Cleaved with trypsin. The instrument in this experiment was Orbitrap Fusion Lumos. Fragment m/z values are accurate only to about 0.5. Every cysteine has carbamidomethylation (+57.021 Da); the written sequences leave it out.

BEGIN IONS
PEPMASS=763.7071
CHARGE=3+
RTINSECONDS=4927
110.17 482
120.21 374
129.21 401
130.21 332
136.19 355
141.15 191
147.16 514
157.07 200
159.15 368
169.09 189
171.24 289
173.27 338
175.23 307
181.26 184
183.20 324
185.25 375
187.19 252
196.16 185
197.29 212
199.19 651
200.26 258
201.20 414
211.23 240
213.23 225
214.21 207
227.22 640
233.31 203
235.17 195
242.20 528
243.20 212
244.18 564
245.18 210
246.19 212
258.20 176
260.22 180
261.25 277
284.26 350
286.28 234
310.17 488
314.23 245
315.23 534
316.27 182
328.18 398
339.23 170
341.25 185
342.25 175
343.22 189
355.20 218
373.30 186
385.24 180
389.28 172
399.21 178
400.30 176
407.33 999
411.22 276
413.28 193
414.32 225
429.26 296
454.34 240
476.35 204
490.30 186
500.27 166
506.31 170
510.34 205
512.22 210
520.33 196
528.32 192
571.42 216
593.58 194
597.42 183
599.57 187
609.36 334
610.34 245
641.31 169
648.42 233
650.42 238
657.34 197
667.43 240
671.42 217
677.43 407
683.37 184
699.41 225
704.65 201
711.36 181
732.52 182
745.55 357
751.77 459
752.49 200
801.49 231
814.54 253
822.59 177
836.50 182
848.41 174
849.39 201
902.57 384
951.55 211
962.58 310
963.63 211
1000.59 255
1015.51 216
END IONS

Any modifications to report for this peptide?
The answer is no.

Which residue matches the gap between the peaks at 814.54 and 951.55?
With a residue mass of 137.06, histidine (H) matches the gap of 137.01.

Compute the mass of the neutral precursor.
With 1.00728 as the proton mass, (m/z − 1.00728) × 3 = 2288.099 Da.

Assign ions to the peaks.
y1 147.16
y2 310.17
y3 407.33
y4 520.33
y5 667.43
y6 814.54
y7 951.55
y12^2 751.77
y13^2 801.49
y15^2 902.57
y17^2 1015.51
y17^3 677.43
b2 159.15
b3 260.22
y1-H2O 129.21
y3-H2O 389.28
y5-NH3 650.42
b2-H2O 141.15
b3-H2O 242.20
b4-H2O 339.23
immonium H 110.17
immonium F 120.21
immonium Y 136.19

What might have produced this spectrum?
GTTPETTVFTSSEHFFLPYK
P(correct): 99%
Other candidates: none in contention